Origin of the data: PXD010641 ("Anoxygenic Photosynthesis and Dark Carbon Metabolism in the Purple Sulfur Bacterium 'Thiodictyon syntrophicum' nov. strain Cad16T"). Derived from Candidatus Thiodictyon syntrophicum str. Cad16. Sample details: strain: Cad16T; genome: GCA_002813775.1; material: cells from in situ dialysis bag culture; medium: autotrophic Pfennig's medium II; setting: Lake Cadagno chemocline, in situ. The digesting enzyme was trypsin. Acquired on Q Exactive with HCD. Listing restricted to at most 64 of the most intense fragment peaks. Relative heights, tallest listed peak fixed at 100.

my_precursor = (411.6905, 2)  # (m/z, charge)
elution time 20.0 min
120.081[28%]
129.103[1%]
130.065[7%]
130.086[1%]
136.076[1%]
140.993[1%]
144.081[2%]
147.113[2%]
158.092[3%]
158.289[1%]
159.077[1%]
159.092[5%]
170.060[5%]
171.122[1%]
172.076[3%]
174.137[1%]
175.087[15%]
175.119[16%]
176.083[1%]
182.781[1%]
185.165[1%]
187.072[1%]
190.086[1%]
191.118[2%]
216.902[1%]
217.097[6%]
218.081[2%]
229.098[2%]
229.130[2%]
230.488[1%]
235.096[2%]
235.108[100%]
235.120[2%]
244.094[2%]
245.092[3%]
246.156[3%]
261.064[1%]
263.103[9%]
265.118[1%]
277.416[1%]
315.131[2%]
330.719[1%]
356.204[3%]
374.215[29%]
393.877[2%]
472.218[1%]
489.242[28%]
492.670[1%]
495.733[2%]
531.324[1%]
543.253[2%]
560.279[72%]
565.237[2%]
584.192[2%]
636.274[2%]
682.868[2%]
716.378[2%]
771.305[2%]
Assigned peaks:
Imm-F	120.081
y1-NH3	158.092
int(AD-CO)	159.077
y1	175.119
int(AD)	187.072
y2-NH3	229.130
a2	235.108
int(DQ)	244.094
b2-H2O	245.092
y2	246.156
b2	263.103
int(ADQ)	315.131
y3-H2O	356.204
y3	374.215
y4-NH3	472.218
y4	489.242
y5-NH3	543.253
y5	560.279
Peptide call: DFADQAR [very strong]
Modified residues: none
Molecular formula: C34H51N11O13
Calculated mass: 821.3668 Da
Error: -0.4 ppm
Matched intensity: 77%
Bonds covered: 5 of 6
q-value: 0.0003
Precursor neutral mass: 821.366 Da
Residues whose order the peaks leave open: D1-F2